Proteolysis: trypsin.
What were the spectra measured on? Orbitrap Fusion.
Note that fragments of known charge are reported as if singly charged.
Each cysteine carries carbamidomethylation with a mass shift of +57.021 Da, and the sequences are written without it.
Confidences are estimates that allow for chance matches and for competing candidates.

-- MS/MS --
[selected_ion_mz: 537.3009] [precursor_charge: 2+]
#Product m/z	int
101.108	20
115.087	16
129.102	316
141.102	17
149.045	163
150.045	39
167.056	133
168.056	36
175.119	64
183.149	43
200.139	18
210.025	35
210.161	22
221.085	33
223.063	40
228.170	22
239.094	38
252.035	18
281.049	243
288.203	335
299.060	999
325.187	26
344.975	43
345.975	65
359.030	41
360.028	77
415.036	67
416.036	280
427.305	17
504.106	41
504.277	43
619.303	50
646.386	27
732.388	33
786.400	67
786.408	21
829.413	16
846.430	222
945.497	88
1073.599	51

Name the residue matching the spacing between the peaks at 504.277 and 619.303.
The peaks are 115.026 apart, matching aspartate (D) with residue mass 115.027.

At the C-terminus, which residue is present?
The residue is arginine (R).

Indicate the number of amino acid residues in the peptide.
9 amino acid residues.

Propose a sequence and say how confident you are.
KVNIDTDLR
Posterior probability: 99%

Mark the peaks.
a1 (101.11), y1 (175.12), b2-H2O (210.16), b2 (228.17), y2 (288.20), b3-NH3 (325.19), y4 (504.28), y5 (619.30), y6 (732.39), b7 (786.40), y7-NH3 (829.41), y7 (846.43), y8 (945.50), p (1073.60)

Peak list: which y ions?
y1, y2, y4, y5, y6, y7 and y8.

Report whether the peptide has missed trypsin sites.
Cleavage did not occur after K1; the total is 1.